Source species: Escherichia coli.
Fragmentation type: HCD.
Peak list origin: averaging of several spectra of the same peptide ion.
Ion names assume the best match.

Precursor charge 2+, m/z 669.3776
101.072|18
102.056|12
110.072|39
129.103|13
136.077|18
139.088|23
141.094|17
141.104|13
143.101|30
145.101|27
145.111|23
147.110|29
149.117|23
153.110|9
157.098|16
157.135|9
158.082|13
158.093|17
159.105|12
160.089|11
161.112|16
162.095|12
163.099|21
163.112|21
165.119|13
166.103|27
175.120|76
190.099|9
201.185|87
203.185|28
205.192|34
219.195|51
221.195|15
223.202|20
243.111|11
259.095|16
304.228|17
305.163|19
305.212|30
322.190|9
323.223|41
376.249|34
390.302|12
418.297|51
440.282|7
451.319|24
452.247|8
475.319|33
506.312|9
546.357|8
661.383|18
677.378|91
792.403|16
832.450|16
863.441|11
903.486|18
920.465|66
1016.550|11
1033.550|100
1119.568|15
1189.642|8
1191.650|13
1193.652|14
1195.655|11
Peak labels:
y(1) +R 175.120
y(2) +F 322.190
y(4) +AL 506.312
y(6) +GN 677.378
y(7) +D 792.403
y(8) +A 863.441
y(9) +G 920.465
b(1) +(+304.21)-L 418.297
b(2) +G 475.319
b(3) +A 546.357
b(4) +D 661.383
b(6) +GN 832.450
b(7) +A 903.486
y(1)-NH3 158.093
y(2)-NH3 305.163
a(1) 390.302
internal GNA 243.111
cleaved tag 305.212
Proposed peptides:
1. (+304.21)-LGADGNALFR (confidence 0.99)
Modifications: an iTRAQ 8-plex tag on the N-terminus | Chemical formula: C52[13C]7H96N17[15N]O17 | Matched intensity: 33% | Organism: Escherichia coli | Order not shown by the fragments: G5-N6